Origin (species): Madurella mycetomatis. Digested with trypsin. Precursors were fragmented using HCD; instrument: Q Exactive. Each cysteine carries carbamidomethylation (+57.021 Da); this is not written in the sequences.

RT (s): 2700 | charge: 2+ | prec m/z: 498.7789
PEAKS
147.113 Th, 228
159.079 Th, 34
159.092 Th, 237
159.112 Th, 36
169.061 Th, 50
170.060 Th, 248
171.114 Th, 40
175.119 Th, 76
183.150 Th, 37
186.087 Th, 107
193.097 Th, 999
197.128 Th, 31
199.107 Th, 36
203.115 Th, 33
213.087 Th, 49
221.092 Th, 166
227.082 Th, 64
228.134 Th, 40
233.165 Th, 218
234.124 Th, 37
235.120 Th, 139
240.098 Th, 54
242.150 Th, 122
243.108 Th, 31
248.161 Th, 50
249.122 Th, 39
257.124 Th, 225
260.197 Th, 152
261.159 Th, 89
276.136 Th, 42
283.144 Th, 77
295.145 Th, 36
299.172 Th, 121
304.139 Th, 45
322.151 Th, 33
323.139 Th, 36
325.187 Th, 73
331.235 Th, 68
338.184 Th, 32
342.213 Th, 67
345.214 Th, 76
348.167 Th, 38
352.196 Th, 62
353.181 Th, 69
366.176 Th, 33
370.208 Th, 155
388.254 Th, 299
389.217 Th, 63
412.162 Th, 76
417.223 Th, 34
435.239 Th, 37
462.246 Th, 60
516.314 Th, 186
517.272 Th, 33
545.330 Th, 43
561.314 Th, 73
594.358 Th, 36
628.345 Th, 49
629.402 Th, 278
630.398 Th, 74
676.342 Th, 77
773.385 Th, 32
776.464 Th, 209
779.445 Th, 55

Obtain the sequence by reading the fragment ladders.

The precursor is at m/z 498.7789, its charge is 2+, and its neutral mass is 995.543 Da.

The y ladder begins at 19.018 (water plus a proton) and is read from the C-terminus:
y1 147.113: +128.095 = K
y2 260.197: +113.084 = L/I
y3 331.235: +71.038 = A
y4 388.254: +57.019 = G
y5 516.314: +128.060 = Q
y6 629.402: +113.088 = L/I
y7 776.464: +147.062 = F
What is left from the last y ion to MH+: 220.09 = a gap consistent with G + Y

Partial sequence: <gap 220.09>FLQGALK. Leu and Ile weigh the same, so both are written L.

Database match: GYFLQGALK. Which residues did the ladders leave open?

220.09 = GY (calculated 220.085)
The peptide's calculated mass is 995.544 Da.

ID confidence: 0.99
Peak annotations: {"193.097": "a(2)", "388.254": "y(4)", "629.402": "y(6)", "147.113": "y(1)", "257.124": "int(QGA)", "233.165": "int(FL-28)", "776.464": "y(7)", "516.314": "y(5)", "221.092": "b(2)", "370.208": "int(LQGA)", "260.197": "y(2)", "242.150": "int(LQ)", "299.172": "int(LQG)", "186.087": "int(QG)", "261.159": "int(FL)", "331.235": "y(3)", "389.217": "int(FLQ)"}